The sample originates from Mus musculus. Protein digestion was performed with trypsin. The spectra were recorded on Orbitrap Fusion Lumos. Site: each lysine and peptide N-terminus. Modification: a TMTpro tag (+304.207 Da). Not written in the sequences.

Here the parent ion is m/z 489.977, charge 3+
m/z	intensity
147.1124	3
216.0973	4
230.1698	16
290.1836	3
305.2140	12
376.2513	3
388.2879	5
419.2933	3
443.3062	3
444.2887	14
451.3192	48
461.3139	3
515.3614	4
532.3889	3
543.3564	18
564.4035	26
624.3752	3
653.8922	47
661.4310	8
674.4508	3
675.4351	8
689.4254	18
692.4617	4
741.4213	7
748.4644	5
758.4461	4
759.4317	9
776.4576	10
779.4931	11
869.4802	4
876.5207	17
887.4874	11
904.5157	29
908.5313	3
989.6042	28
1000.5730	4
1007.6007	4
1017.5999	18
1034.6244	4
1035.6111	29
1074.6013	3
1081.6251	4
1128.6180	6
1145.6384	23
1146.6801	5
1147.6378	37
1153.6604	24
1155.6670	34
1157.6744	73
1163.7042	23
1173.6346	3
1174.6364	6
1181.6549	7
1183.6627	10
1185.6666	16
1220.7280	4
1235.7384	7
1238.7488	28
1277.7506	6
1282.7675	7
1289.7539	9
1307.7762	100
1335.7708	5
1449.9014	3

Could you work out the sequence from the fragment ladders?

The precursor ion (m/z 489.977, charge 3+) has a neutral mass of 1466.909 Da.

y ions read from the C-terminal end; the starting point is water plus a proton (19.018):
y1 451.3192: +432.3014 = K(+304.21)
y2 564.4035: +113.0843 = L/I
y3 692.4617: +128.0582 = Q
y4 779.4931: +87.0314 = S
y5 908.5313: +129.0382 = E
y6 1007.6007: +99.0694 = V
Between the last y ion and the whole peptide (MH+): 460.32 = R with the terminal +304.21

b series | from N-terminus | start H+ (1.007):
b1 461.3139: +460.3066 = R with the terminal +304.21
b3 689.4254: +228.1115 = possibly D + L/I, or E + V, or M + P
b4 776.4576: +87.0322 = S
b5 904.5157: +128.0581 = Q
b6 1017.5999: +113.0842 = L/I
MH+ less water exceeds the last b ion by 432.31, corresponding to K(+304.21)

Peptide matched to the spectrum: RVESQLK, computed mass 1466.907 Da. Caveat: nothing in these steps tells L from I.

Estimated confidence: 0.99
Fragment matches: y1+ 451.3192, y2+ 564.4035, y3+ 692.4617, y4+ 779.4931, y5+ 908.5313, y6+ 1007.6007, b1+ 461.3139, b3+ 689.4254, b4+ 776.4576, b5+ 904.5157, b6+ 1017.5999, y3-H2O+ 674.4508, y3-NH3+ 675.4351, b2-NH3+ 543.3564, b4-H2O+ 758.4461, b4-NH3+ 759.4317, b5-NH3+ 887.4874, b6-NH3+ 1000.5730, a2+ 532.3889, a3+ 661.4310, a4+ 748.4644, a5+ 876.5207, a6+ 989.6042, cleaved tag 305.2140